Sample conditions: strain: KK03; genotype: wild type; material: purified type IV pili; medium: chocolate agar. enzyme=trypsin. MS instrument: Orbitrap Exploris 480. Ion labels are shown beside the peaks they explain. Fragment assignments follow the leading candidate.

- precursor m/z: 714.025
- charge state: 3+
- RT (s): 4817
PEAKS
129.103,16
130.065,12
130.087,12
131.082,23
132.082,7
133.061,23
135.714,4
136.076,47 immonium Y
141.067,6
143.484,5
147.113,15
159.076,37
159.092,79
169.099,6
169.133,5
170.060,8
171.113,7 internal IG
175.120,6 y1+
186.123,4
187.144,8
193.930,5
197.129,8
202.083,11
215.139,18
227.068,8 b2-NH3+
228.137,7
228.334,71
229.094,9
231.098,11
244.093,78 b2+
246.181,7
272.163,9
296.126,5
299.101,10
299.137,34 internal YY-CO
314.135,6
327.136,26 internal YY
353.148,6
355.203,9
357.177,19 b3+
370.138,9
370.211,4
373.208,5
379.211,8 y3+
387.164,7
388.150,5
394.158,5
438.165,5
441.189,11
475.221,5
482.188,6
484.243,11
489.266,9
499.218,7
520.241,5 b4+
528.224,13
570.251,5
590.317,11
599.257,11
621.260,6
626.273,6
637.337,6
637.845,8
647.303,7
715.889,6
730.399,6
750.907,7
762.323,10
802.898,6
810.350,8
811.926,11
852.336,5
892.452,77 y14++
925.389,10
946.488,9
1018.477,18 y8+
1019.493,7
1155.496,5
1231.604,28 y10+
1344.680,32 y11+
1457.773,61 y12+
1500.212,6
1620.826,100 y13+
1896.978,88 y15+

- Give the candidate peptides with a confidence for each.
  DQLYYLIGRPHFEEGFR (prob. 99%)